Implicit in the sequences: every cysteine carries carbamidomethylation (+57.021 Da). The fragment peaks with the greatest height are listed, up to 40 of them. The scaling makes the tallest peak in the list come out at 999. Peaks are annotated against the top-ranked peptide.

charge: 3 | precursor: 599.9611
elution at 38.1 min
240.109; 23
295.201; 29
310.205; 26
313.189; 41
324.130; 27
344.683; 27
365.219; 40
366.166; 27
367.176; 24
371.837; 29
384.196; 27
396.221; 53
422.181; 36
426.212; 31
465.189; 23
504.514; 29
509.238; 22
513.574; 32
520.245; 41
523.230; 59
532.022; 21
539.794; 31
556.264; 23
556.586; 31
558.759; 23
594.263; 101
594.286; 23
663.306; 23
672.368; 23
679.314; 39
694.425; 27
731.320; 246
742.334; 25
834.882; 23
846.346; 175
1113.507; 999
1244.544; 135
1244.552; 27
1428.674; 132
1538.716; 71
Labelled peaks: int(QAL) 313.189, int(DHA) 324.130, y6(2+) 366.166, y3 422.181, y4 523.230, y5 594.263, precursor-NH3(3+) 594.286, y12(2+) 679.314, y6 731.320, y7 846.346, y10 1113.507, y11 1244.552, y13 1428.674, y14-H2O 1538.716
Candidate: LQQALMPAVDHATCSR
Confidence in the match: 0.99
PTMs: only the fixed ones; Calculated mass: 1796.8662 Da; Precursor error: -2.6 ppm; Bonds covered: 9 of 15

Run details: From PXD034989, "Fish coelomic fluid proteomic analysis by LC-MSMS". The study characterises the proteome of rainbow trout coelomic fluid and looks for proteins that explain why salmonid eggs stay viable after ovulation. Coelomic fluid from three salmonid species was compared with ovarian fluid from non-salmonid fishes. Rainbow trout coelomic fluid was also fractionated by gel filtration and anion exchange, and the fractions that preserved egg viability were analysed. The protease here was trypsin. Mass spectrometer: timsTOF Pro.